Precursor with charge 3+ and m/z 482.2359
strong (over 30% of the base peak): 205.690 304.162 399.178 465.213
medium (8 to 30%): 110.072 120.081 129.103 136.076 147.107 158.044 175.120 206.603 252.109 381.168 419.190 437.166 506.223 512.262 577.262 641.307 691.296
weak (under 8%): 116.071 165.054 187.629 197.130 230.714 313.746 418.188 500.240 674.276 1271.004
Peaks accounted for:
110.07: H immonium
120.08: F immonium
175.12: y1
252.11: b2
304.16: y2
381.17: b3-H2O
399.18: b3
419.19: y3
506.22: y4
512.26: b4
577.26: y5
641.31: b5
674.28: y6-NH3
691.30: y6
Possible sequences: {"HNFLELNASDER": "very high, 99%"}
Modifications: none
Formula: C61H93N19O22
Calculated monoisotopic mass: 1443.6743 Da
Precursor mass error: +8.0 ppm
Explained intensity: 55%
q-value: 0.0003
From protein: Replication factor C small subunit (rfcS, Q8U4J3)
Residues: 602-613
Protein's organism: Pyrococcus furiosus

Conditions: Source organism: Pyrococcus furiosus. Experimental condition: material: His-tag affinity eluate from cell lysate; genotype: His-tagged rpoD (RNA polymerase subunit D); treatment: pulldown bait: His-tagged RNA polymerase; time: 12 hours growth; medium: half-strength SME with yeast extract, peptone, pyruvate; setting: 95 °C, anaerobic. The proteins had been digested by trypsin. The measurements were made on Q Exactive HF.